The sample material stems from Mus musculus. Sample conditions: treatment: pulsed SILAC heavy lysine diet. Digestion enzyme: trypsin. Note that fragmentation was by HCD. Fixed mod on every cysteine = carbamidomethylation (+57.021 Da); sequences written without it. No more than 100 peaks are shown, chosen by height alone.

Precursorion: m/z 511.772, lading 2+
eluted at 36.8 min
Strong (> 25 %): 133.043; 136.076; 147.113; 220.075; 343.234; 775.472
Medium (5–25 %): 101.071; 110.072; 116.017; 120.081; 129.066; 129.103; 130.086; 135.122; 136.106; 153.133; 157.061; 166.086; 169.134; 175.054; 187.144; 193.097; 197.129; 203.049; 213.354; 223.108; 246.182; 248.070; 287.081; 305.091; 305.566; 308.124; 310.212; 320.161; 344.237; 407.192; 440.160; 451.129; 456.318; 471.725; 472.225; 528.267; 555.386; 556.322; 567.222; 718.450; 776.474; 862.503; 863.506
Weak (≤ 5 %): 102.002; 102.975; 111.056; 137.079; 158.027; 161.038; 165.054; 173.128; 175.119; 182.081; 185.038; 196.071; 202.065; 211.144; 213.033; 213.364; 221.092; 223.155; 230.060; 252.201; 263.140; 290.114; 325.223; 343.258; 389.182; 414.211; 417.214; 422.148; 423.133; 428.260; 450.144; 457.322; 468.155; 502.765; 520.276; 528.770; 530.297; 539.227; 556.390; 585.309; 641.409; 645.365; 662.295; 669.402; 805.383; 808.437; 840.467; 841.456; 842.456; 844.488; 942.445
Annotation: 129.10 y1-H2O, 130.09 y1-NH3, 133.04 a1, 136.08 immonium Y, 137.08 immonium Y M+1, 147.11 y1, 169.13 int(PV-CO), 193.10 int(GY-CO), 197.13 int(PV), 211.14 int(LP), 220.08 a2, 221.09 int(GY), 230.06 b2-H2O, 246.18 y2, 248.07 b2, 263.14 int(YV), 287.08 b3-H2O, 290.11 int(SGY-H2O), 305.09 b3, 308.12 int(SGY), 310.21 int(VLP), 320.16 int(GYV), 325.22 y3-H2O, 343.23 y3, 344.24 y3 M+1, 407.19 int(SGYV), 440.16 a4, 450.14 b4-H2O, 456.32 y4, 457.32 y4 M+1, 468.16 b4, 502.77 parent-H2O(2+), 539.23 a5, 555.39 y5, 556.39 y5 M+1, 567.22 b5, 662.30 b6-H2O, 718.45 y6, 775.47 y7, 776.47 y7 M+1, 844.49 y8-H2O, 862.50 y8, 863.51 y8 M+1
Peptide matches: {"CSGYVLPVK": "high, 99%"}
Modified residues: only the fixed ones; Calculated mass: 1021.5267 Da; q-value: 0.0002; Protein: Cartilage intermediate layer protein 2 (Cilp2, D3Z7H8); Protein positions: 451-459; Neutral mass: 1021.529 Da; Stretches of unproven order: none